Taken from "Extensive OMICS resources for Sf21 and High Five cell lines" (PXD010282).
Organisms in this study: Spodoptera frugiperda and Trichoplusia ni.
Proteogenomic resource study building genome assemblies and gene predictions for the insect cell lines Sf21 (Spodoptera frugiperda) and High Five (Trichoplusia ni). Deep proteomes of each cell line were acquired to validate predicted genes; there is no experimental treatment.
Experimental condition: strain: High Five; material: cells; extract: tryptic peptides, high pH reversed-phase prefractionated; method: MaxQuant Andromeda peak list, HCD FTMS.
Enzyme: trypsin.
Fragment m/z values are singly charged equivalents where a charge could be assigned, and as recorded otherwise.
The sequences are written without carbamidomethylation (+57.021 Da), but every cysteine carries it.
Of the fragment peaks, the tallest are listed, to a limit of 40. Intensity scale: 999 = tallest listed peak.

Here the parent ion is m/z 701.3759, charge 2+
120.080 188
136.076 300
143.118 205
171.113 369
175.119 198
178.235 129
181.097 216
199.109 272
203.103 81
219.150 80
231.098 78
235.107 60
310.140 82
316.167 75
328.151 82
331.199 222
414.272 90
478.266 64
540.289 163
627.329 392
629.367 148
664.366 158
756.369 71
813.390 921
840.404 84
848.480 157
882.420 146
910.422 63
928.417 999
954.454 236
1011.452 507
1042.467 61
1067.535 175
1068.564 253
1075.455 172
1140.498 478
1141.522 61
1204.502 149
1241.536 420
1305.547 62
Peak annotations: {"F immonium": 120.08, "Y immonium": 136.08, "a2": 143.12, "b2": 171.11, "b3-H2O": 316.17, "y3": 331.20, "y4": 478.27, "y6": 664.37, "y8": 848.48, "y10": 1068.56}
Candidate: AVYGYALSVFPSK - high
PTMs: none; Formula: C68H100N14O18; Matched intensity: 23%; Cleavages seen: 6 of 12; Measured neutral mass: 1400.737 Da; Residues whose order the peaks leave open: A1-V2, G4-Y5, A6-L7, S8-V9, P11-K13